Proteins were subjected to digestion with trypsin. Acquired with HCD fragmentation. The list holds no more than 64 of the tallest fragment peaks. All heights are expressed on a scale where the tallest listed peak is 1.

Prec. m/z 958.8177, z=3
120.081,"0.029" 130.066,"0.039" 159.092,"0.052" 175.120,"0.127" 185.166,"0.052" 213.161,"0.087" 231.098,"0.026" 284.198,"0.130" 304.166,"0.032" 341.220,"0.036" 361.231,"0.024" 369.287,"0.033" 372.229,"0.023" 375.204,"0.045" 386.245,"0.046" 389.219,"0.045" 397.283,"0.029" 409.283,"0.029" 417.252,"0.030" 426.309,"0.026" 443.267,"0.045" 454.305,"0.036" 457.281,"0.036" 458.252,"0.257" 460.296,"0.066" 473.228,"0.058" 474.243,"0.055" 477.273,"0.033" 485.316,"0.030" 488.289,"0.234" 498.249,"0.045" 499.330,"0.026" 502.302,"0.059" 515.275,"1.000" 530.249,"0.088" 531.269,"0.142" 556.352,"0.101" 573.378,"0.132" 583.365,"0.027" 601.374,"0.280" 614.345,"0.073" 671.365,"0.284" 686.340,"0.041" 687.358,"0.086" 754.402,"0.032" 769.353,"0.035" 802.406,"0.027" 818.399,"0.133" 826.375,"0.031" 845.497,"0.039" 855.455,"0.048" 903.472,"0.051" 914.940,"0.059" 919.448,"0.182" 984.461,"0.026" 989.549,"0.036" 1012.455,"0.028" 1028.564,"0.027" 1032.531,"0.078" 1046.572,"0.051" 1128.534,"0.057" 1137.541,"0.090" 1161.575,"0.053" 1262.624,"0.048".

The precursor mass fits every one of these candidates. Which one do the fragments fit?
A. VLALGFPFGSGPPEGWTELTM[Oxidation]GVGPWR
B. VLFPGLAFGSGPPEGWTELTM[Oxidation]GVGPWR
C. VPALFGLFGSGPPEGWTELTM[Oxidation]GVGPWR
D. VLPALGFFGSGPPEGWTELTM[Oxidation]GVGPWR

A. Count of matched b and y ions: 20 for A, 16 for B, 14 for C and 15 for D.

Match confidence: 99%
Annotated peaks: 175.12 is y1 | 458.25 is y3 | 515.28 is y4 | 614.35 is y5 | 671.37 is y6 | 818.40 is y7 | 919.45 is y8 | 1032.53 is y9 | 1161.58 is y10 | 1262.62 is y11 | 914.94 is y16(2+) | 1137.54 is y21(2+) | 213.16 is b2 | 284.20 is b3 | 397.28 is b4 | 454.31 is b5 | 601.37 is b6 | 845.50 is b8 | 989.55 is b10 | 1046.57 is b11 | 498.25 is y4-NH3 | 754.40 is y7-CH4SO | 855.46 is y8-CH4SO | 1128.53 is y21-H2O(2+) | 583.37 is b6-H2O | 1028.56 is b11-H2O | 185.17 is a2 | 369.29 is a4 | 426.31 is a5 | 573.38 is a6 | 231.10 is internal TE | 389.22 is internal ALGF | 120.08 is imm. F | 159.09 is imm. W